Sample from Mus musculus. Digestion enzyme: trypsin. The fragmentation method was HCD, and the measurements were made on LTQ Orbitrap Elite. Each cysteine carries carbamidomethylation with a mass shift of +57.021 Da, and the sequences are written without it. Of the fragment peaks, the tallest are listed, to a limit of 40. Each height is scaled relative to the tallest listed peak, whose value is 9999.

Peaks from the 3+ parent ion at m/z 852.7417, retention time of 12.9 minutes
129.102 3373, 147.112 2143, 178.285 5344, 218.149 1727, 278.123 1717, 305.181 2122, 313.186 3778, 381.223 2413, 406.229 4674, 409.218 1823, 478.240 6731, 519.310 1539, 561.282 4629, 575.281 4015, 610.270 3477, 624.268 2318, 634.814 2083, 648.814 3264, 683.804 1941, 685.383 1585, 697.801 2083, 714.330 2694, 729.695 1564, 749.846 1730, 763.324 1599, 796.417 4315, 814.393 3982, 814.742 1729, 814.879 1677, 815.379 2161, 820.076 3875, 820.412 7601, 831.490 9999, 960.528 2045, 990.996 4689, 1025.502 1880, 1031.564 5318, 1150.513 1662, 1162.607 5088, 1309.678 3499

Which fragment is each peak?
  129.102 y1-H2O
  147.112 y1
  218.149 y2
  305.181 y3
  313.186 int(PSK)
  381.223 a4
  406.229 y4
  409.218 b4
  478.240 b5-H3PO4
  519.310 y5
  575.281 b12-H3PO4++
  624.268 b12++
  648.814 b13-H3PO4++
  697.801 b13++
  714.330 b14-H3PO4++
  749.846 b15-H3PO4++
  763.324 b14++
  820.076 precursor-H3PO4+++
  820.412 precursor-H3PO4+++ iso1
  831.490 y8
  960.528 y9
  990.996 y19++
  1025.502 y20-H3PO4++
  1031.564 y10
  1162.607 y11
  1309.678 y12

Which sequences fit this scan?
LSAHS(ph)PGHVSGHFMAEPSKITSAK
Probability: 0.98
Competing matches: nothing close

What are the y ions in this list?
y1, y2, y3, y4, y5, y8, y9, y10, y11, y12 and y19.

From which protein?
Tudor domain-containing protein 6 (Tdrd6, P61407), residues 685 to 708.

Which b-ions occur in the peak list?
b4, b12, b13 and b14.

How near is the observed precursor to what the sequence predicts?
That is an error of +1.6 ppm, since the calculated m/z is 852.7403.